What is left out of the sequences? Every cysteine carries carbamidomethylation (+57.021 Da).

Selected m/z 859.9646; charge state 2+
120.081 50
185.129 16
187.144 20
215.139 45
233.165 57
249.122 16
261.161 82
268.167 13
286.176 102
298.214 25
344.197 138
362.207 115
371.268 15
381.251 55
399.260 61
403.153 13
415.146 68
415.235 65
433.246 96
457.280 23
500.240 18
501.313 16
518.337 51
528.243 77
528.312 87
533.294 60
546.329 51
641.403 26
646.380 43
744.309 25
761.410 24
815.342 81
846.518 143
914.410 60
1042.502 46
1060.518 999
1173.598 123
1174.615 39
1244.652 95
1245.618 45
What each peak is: y5 at 533.294, y6 +I at 646.380, y7 +D at 761.410, y10 +PSD at 1060.518, y11 +I at 1173.598, y12 +A at 1244.652, b2 +LF at 261.161, b3 +T at 362.207, b5 +LA at 546.329, y10-H2O at 1042.502, b3-H2O at 344.197, b4-H2O at 457.280, b6-H2O at 641.403, a2 at 233.165, a5 at 518.337, LA internal at 185.129, TL-CO internal at 187.144, TL internal at 215.139, FT internal at 249.122, TLA-H2O internal at 268.167, TLA internal at 286.176, LAI internal at 298.214, TLAI internal at 399.260, PSDD internal at 415.146, FTLA internal at 433.246, imm F at 120.081
Leading candidate: LFTLAIPSDDISEAVK 0.99
Modifications: none; Molecular formula: C78H127N17O26; Error: +0.5 ppm; Matched intensity: 77%; Backbone bonds with an ion: 8 of 15; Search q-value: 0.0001; Taxon: Trichoplusia ni

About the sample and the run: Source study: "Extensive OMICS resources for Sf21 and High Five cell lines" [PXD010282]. Species listed for the study: Spodoptera frugiperda and Trichoplusia ni. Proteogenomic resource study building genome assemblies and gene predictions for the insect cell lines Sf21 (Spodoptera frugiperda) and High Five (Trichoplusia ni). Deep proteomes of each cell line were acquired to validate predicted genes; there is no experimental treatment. Recorded for this sample: strain: High Five; material: cells; extract: tryptic peptides, high pH reversed-phase prefractionated; method: MaxQuant Andromeda peak list, HCD FTMS. Protease: trypsin. Note that fragments of known charge are reported as if singly charged.